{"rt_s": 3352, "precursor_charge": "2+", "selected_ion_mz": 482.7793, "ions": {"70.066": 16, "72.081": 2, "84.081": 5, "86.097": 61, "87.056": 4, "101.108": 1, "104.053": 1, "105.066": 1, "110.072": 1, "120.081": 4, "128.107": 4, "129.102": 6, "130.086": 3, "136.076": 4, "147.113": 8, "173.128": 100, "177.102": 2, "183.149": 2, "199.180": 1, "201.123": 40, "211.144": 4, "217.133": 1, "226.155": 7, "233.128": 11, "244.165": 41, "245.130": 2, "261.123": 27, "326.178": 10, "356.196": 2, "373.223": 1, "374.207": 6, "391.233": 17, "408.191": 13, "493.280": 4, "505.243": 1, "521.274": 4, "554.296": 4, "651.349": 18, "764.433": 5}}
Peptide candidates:
* SILPYFPK (confidence 99%)
Modifications: none | Order not shown by the fragments: S1-I2
Annotation: P immonium (70.07), K-NH3 immonium (84.08), L/I immonium (86.10), K immonium (101.11), F immonium (120.08), y1-H2O (129.10), y1-NH3 (130.09), Y immonium (136.08), y1 (147.11), a2 (173.13), int. LP-CO (183.15), b2 (201.12), int. LP (211.14), int. FP-CO (217.13), y2-H2O (226.16), int. PY-CO (233.13), y2 (244.17), int. FP (245.13), int. PY (261.12), y5^2 (326.18), y3-H2O (373.22), y3-NH3 (374.21), y3 (391.23), int. PYF (408.19), int. PYFP (505.24), int. LPYF (521.27), y4 (554.30), y5 (651.35), y6 (764.43)

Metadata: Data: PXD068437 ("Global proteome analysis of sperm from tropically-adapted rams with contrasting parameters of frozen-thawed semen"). Source species: Ovis aries. Label-free shotgun proteomics of sperm from tropically adapted hair rams classified as high or low semen freezability based on the loss of post-thaw motility. Each ram contributed two pooled sperm samples, from odd- and even-numbered collection days, each run in technical duplicate. The aim was to find proteins linked to sperm cryotolerance. Experimental condition: strain: hair sheep. The proteins had been digested by trypsin. The experiment used Q Exactive Plus as its mass spectrometer.